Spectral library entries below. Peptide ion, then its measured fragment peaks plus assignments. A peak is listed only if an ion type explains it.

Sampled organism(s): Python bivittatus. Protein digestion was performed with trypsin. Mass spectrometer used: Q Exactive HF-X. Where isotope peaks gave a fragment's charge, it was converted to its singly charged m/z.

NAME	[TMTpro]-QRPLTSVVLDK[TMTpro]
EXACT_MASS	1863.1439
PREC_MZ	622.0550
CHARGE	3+
Ion m/z, INTENSITY (%), annotation
112.087, 2, immonium R-NH3
295.190, 3, b2(2+)
305.214, 20, whole tag
335.204, 4, b3-NH3(2+)
433.274, 3, b1
442.271, 2, b5-NH3(2+)
451.320, 48, y1
548.336, 3, y2-H2O
566.347, 20, y2
572.348, 5, b2-NH3
679.431, 21, y3
778.499, 10, y4
959.597, 4, a6
970.565, 2, b6-NH3
987.592, 14, b6
1058.664, 23, a7
1069.633, 3, b7-NH3
1086.660, 31, b7
1157.733, 16, a8
1185.728, 33, b8
1270.816, 8, a9
1275.778, 2, y9
1298.813, 15, b9
1413.839, 43, b10
1864.154, 100, precursor
Confidence: very high, 99%

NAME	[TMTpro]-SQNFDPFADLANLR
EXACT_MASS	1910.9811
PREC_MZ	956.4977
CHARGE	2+
Ion m/z, INTENSITY (%), annotation
112.087, 1, immonium R-NH3
120.081, 3, immonium F
158.092, 1, y1-NH3
175.119, 10, y1
228.135, 1, int. NL
271.174, 2, y2-NH3
288.202, 3, y2
299.171, 1, int. LAN
305.214, 6, whole tag
364.252, 1, a1
385.220, 2, y3-NH3
392.246, 7, b1
402.246, 1, y3
431.192, 4, int. DPFA
473.283, 2, y4
520.305, 3, b2
586.367, 34, y5
606.353, 1, a3
615.314, 1, int. PFADLA
634.348, 5, b3
684.369, 1, y6-NH3
701.394, 2, y6
753.421, 3, a4
772.431, 2, y7
781.416, 5, b4
879.413, 2, b5-NH3
896.444, 37, b5
947.495, 2, precursor-H2O(2+)
947.986, 5, precursor-NH3(2+)
993.497, 2, b6
998.539, 1, y9-H2O
999.527, 3, y9-NH3
1016.552, 100, y9
1114.554, 1, y10-NH3
1131.578, 3, y10
1140.562, 1, b7
1278.652, 3, y11
1326.629, 7, b9
1392.691, 4, y12
1520.748, 2, y13
1911.988, 57, precursor
Confidence: very high, 99%

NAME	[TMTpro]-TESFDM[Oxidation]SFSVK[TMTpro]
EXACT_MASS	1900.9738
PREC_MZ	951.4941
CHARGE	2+
Ion m/z, INTENSITY (%), annotation
305.214, 33, whole tag
378.267, 4, a1
406.262, 19, b1
451.320, 100, y1
507.310, 4, a2
535.305, 19, b2
550.389, 20, y2
622.337, 15, b3
637.421, 28, y3
741.411, 12, a4
769.406, 11, b4
784.490, 17, y4
856.439, 12, a5
871.521, 15, y5
884.433, 44, b5
954.559, 10, y6-CH4SO
955.562, 12, y6-CH4SO+i
967.467, 4, b6-CH4SO
1018.556, 6, y6
1031.469, 5, b6
1054.503, 11, b7-CH4SO
1069.585, 9, y7-CH4SO
1118.497, 4, b7
1201.567, 9, b8-CH4SO
1216.652, 5, y8-CH4SO
1288.600, 9, b9-CH4SO
1432.736, 5, y10-CH4SO
Confidence: very high, 99%